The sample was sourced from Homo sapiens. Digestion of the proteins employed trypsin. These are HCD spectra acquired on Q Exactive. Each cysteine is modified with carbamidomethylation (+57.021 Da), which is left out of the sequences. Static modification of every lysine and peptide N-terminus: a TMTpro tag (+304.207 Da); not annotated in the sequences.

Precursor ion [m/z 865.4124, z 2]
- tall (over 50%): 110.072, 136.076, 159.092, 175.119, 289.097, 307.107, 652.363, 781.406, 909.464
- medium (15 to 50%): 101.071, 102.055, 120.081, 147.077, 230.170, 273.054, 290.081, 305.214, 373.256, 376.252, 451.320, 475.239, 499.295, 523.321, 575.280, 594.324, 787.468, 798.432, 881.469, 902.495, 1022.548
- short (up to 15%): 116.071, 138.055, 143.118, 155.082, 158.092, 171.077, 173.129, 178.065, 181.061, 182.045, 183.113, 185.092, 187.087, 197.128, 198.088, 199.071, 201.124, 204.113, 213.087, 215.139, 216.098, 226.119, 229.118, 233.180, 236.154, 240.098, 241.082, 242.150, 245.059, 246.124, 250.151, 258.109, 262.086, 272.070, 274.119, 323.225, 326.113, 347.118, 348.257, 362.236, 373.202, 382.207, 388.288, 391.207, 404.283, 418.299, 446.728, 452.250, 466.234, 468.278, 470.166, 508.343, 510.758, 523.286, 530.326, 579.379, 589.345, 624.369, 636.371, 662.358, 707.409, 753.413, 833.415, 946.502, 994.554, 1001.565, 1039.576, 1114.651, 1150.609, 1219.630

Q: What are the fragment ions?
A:
147.077  y1 +Q
307.107  y2 +C
376.252  b1 +A
523.321  b2 +F
652.363  b3 +E
781.406  b4 +E
909.464  b5 +Q
1022.548  b6 +L
1150.609  b7 +Q
289.097  y2-H2O
290.081  y2-NH3
1219.630  b8-H2O
348.257  a1
624.369  a3
753.413  a4
881.469  a5
994.554  a6
101.071  imm Q
102.055  imm E
120.081  imm F
159.092  imm W
305.214  tag ion

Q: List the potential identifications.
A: AFEEQLQSWCQ - very strong